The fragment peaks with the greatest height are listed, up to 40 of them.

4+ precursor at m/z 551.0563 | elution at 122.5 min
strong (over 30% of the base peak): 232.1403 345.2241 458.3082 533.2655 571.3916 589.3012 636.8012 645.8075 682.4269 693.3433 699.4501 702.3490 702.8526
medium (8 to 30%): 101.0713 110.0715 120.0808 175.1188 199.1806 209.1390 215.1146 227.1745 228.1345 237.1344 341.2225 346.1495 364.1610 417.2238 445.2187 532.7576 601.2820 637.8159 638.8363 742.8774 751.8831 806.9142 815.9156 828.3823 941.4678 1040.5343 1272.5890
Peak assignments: y1 +R at 175.12; y2 +G at 232.14; y3 +L at 345.22; y4 +L at 458.31; y5 +L at 571.39; y6 +Q at 699.45; b3 +EPH at 364.16; b12^2 at 645.81; b13^2 +L at 702.35; b14^2 +V at 751.88; b15^2 +Q at 815.92; y2-NH3 at 215.11; y6-NH3 at 682.43; b3-H2O at 346.15; b4-H2O at 445.22; b11-H2O^2 at 601.28; b12-H2O at 1272.59; b12-H2O^2 at 636.80; b13-H2O^2 at 693.34; b14-H2O^2 at 742.88; b15-H2O^2 at 806.91; internal-LL-CO at 199.18; internal-HV-CO at 209.14; internal-LL at 227.17; internal-VQ at 228.13; internal-HV at 237.13; Q immonium at 101.07; H immonium at 110.07; b13^2+i at 702.85
Peptide candidates:
* EPHVATSPRDEALVQLLLGR (confidence 0.90)
Monoisotopic mass: 2200.1964 Da | Matched intensity: 81% | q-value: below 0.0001 | Species: Mus musculus | Order not fixed by the main ion series: E1-H3, V4-A12

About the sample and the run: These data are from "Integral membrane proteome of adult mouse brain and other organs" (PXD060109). Sampled organism(s): Mus musculus. Experimental condition: genotype: wild type; material: intestine; extract: integral membrane fraction (carbonate-extracted); time: adult. Proteins were proteolysed with trypsin.